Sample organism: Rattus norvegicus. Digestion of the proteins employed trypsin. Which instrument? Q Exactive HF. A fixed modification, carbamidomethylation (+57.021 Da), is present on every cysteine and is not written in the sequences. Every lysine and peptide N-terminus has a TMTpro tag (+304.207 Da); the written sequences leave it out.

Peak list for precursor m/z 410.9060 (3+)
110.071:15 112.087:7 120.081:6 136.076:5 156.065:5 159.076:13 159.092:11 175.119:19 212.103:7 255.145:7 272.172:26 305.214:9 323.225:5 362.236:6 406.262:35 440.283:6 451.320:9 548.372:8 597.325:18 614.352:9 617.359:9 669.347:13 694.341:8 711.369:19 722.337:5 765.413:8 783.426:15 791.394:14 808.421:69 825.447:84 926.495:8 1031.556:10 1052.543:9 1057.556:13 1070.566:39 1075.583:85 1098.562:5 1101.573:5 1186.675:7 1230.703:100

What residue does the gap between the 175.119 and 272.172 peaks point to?
Taking the difference yields 97.053, in agreement with proline (P), residue mass 97.053.

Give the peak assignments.
1230.703: precursor
825.447: y6
808.421: y6-17
406.262: b1
272.172: y2
175.119: y1
711.369: y5-17
597.325: y4-17
159.092: Imm-W
617.359: b3
305.214: intact tag
614.352: y4
255.145: y2-17
112.087: Imm-R-17
212.103: internal PN

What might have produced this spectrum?
TPNWRPR
Chance of being right: 99%

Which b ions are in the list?
b1 and b3.